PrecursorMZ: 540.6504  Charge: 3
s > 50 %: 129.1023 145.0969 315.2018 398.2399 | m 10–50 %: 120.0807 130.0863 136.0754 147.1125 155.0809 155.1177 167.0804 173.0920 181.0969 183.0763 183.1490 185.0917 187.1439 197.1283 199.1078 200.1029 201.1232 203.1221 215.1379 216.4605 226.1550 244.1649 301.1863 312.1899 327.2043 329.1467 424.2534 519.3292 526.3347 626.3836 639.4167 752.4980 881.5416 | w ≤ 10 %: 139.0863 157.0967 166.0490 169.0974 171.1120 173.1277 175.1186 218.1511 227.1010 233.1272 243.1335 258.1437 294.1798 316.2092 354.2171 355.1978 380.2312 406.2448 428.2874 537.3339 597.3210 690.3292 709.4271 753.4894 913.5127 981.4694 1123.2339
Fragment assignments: 129.1023 y1-H2O; 130.0863 y1-NH3; 145.0969 a2; 147.1125 y1; 155.0809 b2-H2O; 173.0920 b2; 201.1232 y2-NH3; 218.1511 y2; 294.1798 internal TPI-H2O; 312.1899 internal TPI; 315.2018 y3; 327.2043 internal PKT; 380.2312 b4-H2O; 398.2399 b4; 424.2534 internal PKTP; 428.2874 y4; 597.3210 internal PSTPTL; 626.3836 y6; 709.4271 b7
Sequence: TAPKTPIPSTPTLPAK (99%)
PTMs: none | Molecular formula: C74H126N18O22 | Monoisotopic mass: 1618.9294 Da | Precursor mass error: -0.0 ppm | Bond coverage: 8 of 15 | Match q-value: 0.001 | Neutral mass: 1618.929 Da | Order not shown by the fragments: T1-A2, P3-K4, T5-I7, P8-T10, P11-T12

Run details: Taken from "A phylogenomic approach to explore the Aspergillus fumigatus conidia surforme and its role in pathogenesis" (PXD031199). The sample: material: conidial surface peptides (trypsin shaving); medium: potato dextrose agar. The protease used was trypsin. Which instrument? Q Exactive HF.